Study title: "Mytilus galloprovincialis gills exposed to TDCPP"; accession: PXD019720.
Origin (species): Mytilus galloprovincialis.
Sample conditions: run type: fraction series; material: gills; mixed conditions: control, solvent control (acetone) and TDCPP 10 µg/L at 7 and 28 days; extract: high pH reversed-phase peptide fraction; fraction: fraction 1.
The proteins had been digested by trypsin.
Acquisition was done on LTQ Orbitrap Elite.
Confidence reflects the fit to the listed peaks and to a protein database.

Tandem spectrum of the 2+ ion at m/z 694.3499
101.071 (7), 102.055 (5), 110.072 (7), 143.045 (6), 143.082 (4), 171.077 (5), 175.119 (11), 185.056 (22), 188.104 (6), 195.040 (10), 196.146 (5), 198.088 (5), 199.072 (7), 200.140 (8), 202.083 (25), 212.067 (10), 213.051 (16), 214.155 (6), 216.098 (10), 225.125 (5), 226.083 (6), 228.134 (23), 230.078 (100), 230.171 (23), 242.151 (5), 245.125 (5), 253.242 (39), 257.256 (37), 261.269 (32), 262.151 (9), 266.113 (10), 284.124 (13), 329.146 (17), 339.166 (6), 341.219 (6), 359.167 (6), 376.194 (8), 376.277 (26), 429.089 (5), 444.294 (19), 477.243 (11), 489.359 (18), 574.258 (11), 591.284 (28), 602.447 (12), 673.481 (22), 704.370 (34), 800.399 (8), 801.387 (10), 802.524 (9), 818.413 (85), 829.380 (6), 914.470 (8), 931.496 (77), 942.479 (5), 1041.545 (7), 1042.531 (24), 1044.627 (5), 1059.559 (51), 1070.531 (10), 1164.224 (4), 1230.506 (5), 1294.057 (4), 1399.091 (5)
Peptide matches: {"DNVQLNINTNSR": "firm, 99%"}
PTMs: none
Molecular formula: C55H94N20O22
Error: +0.1 ppm
Bonds covered: 10 of 11
Protein's organism: Mytilus galloprovincialis
Ion assignments:
101.071  imm(Q)
175.119  y1
188.104  internal NT-CO
198.088  internal NT-H2O
200.140  internal VQ-CO
202.083  a2
212.067  b2-H2O
213.051  b2-NH3
214.155  internal QL-CO
216.098  internal NT
228.134  internal VQ
230.078  b2
242.151  internal QL
245.125  y2-NH3
262.151  y2
329.146  b3
341.219  internal VQL
359.167  y3-NH3
376.194  y3
477.243  y4
574.258  y5-NH3
591.284  y5
704.370  y6
800.399  y7-H2O
801.387  y7-NH3
818.413  y7
914.470  y8-NH3
931.496  y8
1041.545  y9-H2O
1042.531  y9-NH3
1059.559  y9